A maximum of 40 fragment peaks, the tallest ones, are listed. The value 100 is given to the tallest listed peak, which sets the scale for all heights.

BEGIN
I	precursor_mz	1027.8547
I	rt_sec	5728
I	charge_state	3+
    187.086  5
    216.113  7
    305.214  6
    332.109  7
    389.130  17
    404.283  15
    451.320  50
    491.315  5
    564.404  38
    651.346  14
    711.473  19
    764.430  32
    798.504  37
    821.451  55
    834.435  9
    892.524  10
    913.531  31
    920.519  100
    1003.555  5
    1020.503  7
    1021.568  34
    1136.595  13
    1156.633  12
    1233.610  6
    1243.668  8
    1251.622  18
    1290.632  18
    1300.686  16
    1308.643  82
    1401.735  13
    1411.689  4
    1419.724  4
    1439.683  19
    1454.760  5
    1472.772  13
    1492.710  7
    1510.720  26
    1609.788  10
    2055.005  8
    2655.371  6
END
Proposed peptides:
1. [+304.2071]-VSC[+57.0215]LGVTDDGMAVATGSWD[+57.0215]SFLK[+304.2071] 0.30
Fragment matches:
whole tag	305.21
internal TDD	332.11
internal TDDG	389.13
b1	404.28
y1	451.32
b2	491.32
y2	564.40
b3	651.35
y3	711.47
b4	764.43
y4	798.50
b5	821.45
a6	892.52
b6	920.52
b7-H2O	1003.56
b7	1021.57
b8	1136.60
y6	1156.63
b9-H2O	1233.61
y7	1243.67
b9	1251.62
b10-H2O	1290.63
y8	1300.69
b10	1308.64
y9	1401.74
a11	1411.69
b11	1439.68
y10-H2O	1454.76
y10	1472.77
b12-H2O	1492.71
b12	1510.72
b13	1609.79

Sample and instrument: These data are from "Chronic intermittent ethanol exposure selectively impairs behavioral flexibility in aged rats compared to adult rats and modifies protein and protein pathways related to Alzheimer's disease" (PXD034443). Organism: Rattus norvegicus. Experimental condition: material: hippocampus; time: aged (70 weeks old at start); tmt mix: ethanol gavage and water gavage rats; fraction: 17. Protein cleavage by trypsin. The measurements were made on Q Exactive HF.